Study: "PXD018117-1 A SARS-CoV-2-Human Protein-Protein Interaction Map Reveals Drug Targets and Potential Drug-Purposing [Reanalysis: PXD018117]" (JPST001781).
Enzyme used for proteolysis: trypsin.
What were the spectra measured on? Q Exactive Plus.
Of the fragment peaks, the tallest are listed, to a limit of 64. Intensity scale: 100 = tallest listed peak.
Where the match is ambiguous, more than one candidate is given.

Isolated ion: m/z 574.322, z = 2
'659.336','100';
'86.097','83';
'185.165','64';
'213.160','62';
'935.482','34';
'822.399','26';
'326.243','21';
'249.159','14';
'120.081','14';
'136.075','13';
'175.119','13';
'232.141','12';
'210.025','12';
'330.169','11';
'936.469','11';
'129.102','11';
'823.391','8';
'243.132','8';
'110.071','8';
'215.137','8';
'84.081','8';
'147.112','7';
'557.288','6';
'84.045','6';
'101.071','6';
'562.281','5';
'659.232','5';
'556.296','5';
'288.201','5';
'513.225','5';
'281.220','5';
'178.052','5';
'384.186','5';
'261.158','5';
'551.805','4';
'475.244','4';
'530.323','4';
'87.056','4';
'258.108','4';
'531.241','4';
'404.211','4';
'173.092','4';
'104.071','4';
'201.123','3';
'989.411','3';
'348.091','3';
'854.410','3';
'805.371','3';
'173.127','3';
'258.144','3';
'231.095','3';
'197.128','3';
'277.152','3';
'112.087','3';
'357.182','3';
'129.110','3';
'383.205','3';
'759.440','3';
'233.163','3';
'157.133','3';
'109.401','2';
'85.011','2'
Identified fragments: 659.34 y6, 86.10 immonium L/I, 185.17 a2, 213.16 b2, 935.48 y8, 822.40 y7, 326.24 b3, 249.16 internal-LY-CO, 136.08 immonium Y, 330.17 y6^2+, 129.10 y1-H2O, 84.08 immonium K-NH3, 147.11 y1, 84.05 immonium E-H2O, 101.07 immonium Q, 562.28 y5, 513.23 internal-PSAQE, 384.19 internal-PSAQ, 475.24 y4, 258.11 internal-QE, 404.21 y3, 805.37 y7-NH3, 258.14 y2-H2O, 277.15 internal-LY
Best match: LVLYPSAQEK
Posterior probability: 99%
Mods: none
Matched intensity: 71%
Bond coverage: 7 of 9
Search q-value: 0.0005
Measured neutral mass: 1146.629 Da
Residues whose order the peaks leave open: L1-V2, Q8-E9